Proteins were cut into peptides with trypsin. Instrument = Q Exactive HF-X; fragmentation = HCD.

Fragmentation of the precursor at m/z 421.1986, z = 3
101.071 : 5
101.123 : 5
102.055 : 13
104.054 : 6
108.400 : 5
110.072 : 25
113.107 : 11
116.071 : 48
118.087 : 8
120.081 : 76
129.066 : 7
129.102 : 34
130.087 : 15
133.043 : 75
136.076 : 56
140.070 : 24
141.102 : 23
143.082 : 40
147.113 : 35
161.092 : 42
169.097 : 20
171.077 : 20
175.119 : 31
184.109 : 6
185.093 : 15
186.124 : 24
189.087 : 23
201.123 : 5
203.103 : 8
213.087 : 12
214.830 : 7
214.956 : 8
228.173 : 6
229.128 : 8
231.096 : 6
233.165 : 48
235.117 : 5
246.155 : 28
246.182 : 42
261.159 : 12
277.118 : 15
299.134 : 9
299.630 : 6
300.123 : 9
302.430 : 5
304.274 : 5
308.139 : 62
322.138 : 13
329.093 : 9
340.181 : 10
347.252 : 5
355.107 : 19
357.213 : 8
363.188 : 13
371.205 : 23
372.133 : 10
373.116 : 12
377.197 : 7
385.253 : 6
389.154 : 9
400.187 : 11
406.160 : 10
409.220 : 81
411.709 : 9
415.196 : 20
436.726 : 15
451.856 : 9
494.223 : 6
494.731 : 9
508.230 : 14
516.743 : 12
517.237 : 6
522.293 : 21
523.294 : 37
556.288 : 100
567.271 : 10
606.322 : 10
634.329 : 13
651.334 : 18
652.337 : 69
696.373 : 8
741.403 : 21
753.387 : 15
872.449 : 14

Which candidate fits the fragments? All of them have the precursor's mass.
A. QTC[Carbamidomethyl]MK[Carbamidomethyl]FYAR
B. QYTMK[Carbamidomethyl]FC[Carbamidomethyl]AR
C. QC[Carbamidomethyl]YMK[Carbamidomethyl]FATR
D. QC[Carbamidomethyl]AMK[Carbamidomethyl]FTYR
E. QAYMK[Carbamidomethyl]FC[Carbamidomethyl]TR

The answer is A.

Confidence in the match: 90%
Ion assignments:
mz,ion
101.071,a1
104.054,imm. M
120.081,imm. F
133.043,imm. C(cam)
136.076,imm. Y
175.119,y1
213.087,b2-NH3
229.128,y2-NH3
246.155,y2
371.205,y5 2+
372.133,b3-H2O
373.116,b3-NH3
409.220,y3
415.196,p-H2O 3+
436.726,y6 2+
508.230,y7-NH3 2+
516.743,y7 2+
556.288,y4
567.271,y8 2+
741.403,y5
872.449,y6